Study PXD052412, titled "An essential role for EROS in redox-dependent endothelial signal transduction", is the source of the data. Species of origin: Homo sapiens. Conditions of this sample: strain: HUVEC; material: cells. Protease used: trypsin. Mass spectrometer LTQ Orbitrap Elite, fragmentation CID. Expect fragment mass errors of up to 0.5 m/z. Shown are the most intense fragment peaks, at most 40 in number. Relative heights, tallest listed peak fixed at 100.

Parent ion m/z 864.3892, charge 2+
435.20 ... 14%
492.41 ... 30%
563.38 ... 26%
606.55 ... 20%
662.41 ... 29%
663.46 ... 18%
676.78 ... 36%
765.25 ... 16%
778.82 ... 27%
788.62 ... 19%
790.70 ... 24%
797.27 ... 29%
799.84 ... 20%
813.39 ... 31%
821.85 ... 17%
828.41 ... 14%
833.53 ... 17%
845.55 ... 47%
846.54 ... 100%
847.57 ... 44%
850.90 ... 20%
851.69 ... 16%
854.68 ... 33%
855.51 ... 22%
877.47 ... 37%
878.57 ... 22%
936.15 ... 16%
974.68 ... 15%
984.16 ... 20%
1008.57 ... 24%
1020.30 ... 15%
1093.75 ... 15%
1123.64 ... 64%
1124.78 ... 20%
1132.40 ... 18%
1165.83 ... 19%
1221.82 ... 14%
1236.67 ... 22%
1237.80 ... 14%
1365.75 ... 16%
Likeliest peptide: TFNEIDMSNIQEMR (confidence 99%)
Formula: C71H114N20O26S2 | Monoisotopic mass: 1726.7655 Da | Explained intensity: 38% | Bonds covered: 9 of 13 | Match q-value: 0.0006 | Species: Homo sapiens | Precursor neutral mass: 1726.764 Da | Stretches of unproven order: T1-N3, E12-R14
Matched peaks:
435.20	y3
563.38	y4
676.78	y5
790.70	y6
877.47	y7
1008.57	y8
1123.64	y9
1236.67	y10
1365.75	y11
492.41	b4
1165.83	b10
833.53	b7-H2O
878.57	y7 iso1
1124.78	y9 iso1
1237.80	y10 iso1